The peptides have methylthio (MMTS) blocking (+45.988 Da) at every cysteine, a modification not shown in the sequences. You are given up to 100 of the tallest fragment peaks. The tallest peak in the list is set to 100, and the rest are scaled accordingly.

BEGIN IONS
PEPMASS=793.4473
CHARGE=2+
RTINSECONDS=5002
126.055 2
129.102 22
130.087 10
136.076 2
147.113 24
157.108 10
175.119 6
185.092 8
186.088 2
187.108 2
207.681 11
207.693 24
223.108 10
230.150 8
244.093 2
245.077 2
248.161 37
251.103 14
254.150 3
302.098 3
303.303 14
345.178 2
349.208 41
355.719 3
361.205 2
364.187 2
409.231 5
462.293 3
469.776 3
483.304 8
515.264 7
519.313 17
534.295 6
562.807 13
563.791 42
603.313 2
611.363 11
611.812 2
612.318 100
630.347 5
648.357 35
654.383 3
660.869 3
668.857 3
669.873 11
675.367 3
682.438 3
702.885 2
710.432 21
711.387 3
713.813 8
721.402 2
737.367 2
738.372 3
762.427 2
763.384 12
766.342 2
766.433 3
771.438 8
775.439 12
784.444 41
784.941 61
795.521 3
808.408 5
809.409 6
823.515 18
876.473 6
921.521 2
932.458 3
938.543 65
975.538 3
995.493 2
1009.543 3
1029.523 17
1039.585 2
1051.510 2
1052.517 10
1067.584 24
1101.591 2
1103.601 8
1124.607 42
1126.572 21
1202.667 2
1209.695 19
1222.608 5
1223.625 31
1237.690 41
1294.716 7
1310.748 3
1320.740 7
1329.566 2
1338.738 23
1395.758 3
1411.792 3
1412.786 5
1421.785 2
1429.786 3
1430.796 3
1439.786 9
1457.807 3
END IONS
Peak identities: 129.102 [y1-H2O] | 130.087 [y1-NH3] | 147.113 [y1] | 230.150 [y2-H2O] | 245.077 [internal DE] | 248.161 [y2] | 302.098 [internal DEG] | 349.208 [y3] | 355.719 [b7 2+] | 462.293 [y4] | 469.776 [b9 2+] | 483.304 [b4] | 519.313 [y5] | 534.295 [b10 2+] | 562.807 [b11 2+] | 611.363 [b6] | 630.347 [y6-H2O] | 648.357 [y6] | 660.869 [b13-H2O 2+] | 669.873 [b13 2+] | 682.438 [a7] | 710.432 [b7] | 711.387 [b14-H2O 2+] | 763.384 [y7] | 784.444 [p-H2O 2+] | 784.941 [p-NH3 2+] | 795.521 [a8] | 823.515 [b8] | 876.473 [y8] | 921.521 [b9-NH3] | 938.543 [b9] | 975.538 [y9] | 1039.585 [a10] | 1067.584 [b10] | 1103.601 [y11] | 1124.607 [b11] | 1202.667 [y12] | 1209.695 [a12] | 1237.690 [b12] | 1310.748 [a13] | 1320.740 [b13-H2O] | 1338.738 [b13] | 1411.792 [y14-H2O] | 1412.786 [y14-H2O M+1] | 1421.785 [b14-H2O] | 1429.786 [y14] | 1430.796 [y14 M+1] | 1439.786 [b14]
Match: RQVVGAVIDEGLTTK
Assignment confidence: 0.99
Chemical formula: C68H120N20O23 | Monoisotopic mass: 1584.8835 Da | Error: -2.2 ppm | Backbone bonds with an ion: 12 of 14 | Observed mass: 1584.880 Da | Order not shown by the fragments: Q2-V3, G5-A6

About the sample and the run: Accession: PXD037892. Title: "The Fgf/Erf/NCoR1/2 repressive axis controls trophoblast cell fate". Derived from Mus musculus. Recorded for this sample: strain: TSGFP trophoblast stem cell line; material: trophoblast stem cells; genotype: Tbl1x-3xFlag overexpression; treatment: PD0325901; dose: 3 µM; extract: anti-FLAG co-immunoprecipitation of nuclear extract, on-bead digest; method: Q Exactive HF. Proteins were cut into peptides with trypsin. Fragmentation used: HCD.